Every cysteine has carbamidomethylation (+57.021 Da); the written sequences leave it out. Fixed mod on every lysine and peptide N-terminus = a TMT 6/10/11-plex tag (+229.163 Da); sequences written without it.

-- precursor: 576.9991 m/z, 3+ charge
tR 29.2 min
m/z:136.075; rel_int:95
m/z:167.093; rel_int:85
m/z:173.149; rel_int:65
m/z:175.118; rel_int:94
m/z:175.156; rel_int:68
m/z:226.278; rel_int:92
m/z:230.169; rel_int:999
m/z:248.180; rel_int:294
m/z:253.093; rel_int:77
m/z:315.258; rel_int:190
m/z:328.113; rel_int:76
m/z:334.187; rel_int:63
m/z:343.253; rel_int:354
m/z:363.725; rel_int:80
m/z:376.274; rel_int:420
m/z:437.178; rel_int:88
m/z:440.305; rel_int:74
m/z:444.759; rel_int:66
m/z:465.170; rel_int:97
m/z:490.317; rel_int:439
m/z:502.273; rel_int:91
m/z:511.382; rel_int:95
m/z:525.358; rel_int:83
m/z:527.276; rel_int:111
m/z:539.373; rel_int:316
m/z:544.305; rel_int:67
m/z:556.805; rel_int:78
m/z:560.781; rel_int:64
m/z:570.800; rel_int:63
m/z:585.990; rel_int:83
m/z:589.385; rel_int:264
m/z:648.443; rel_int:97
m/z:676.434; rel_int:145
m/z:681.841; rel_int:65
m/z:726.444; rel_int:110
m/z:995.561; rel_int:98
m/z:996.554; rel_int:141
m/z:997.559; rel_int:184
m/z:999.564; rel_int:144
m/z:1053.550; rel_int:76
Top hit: IPVHPN(deam)DHVNK
Confidence in the match: 95%
Monoisotopic mass: 1727.9724 Da
Explained intensity: 68%
Bonds covered: 9 of 10
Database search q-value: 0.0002
Protein match: Fumarate hydratase, mitochondrial (FH, P07954)
Position in protein: 173-183
Taxon: Homo sapiens
Assignments: 230.169 -> intact tag; 253.093 -> int DH; 315.258 -> a1+; 328.113 -> int PN(deam)D; 334.187 -> int PVH; 343.253 -> b1+; 363.725 -> y4++; 376.274 -> y1+; 440.305 -> b2+; 444.759 -> b6++; 465.170 -> int HPN(deam)D; 490.317 -> y2+; 502.273 -> b7++; 511.382 -> a3+; 527.276 -> y7++; 539.373 -> b3+; 570.800 -> b8++; 589.385 -> y3+; 676.434 -> b4+; 726.444 -> y4+; 1053.550 -> y7+

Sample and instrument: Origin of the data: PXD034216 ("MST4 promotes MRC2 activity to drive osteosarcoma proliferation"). The material is from Homo sapiens. Protease for the digest: trypsin. Note that the data were acquired on Orbitrap Fusion with HCD fragmentation.